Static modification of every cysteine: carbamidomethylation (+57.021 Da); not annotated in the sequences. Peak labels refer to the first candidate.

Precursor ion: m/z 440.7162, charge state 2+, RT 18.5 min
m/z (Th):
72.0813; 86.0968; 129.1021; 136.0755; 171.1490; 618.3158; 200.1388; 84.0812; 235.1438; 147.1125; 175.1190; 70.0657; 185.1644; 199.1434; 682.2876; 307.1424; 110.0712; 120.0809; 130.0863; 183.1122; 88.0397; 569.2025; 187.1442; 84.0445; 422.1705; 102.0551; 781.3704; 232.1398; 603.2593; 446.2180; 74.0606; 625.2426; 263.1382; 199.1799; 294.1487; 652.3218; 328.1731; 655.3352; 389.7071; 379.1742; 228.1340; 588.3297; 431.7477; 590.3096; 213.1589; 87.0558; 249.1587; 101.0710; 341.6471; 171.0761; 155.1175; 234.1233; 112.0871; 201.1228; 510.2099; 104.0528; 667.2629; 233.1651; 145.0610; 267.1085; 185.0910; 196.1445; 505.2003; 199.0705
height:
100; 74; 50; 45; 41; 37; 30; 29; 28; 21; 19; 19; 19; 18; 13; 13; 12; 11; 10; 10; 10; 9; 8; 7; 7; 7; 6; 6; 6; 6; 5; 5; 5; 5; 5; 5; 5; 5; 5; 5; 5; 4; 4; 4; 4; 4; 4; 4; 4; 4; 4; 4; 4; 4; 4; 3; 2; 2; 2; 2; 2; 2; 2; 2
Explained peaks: Imm-V = 72.0813 | Imm-K-NH3 = 84.0812 | Imm-L/I = 86.0968 | Imm-D = 88.0397 | Imm-M = 104.0528 | y1-H2O = 129.1021 | y1-NH3 = 130.0863 | y1 = 147.1125 | a2 = 171.1490 | b2 = 199.1434 | y2 = 307.1424 | y5^2+ = 341.6471 | y3 = 422.1705 | y4 = 569.2025 | y5 = 682.2876
Proposed sequence: VVIM[+15.9949]DCK
Probability correct: 0.99
Mods: oxidation on M4
Elemental formula: C36H65N9O12S2
Error: -1.8 ppm
Share of listed intensity explained: 50%
Measured neutral mass: 879.418 Da
Stretches of unproven order: none

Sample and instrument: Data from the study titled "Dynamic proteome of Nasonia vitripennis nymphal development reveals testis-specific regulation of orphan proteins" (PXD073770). Sample from Nasonia vitripennis. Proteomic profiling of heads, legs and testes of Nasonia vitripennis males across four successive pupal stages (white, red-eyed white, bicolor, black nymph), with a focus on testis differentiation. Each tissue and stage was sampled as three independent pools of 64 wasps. Proteins were cut into peptides with trypsin. The mass spectrometer was Q Exactive HF.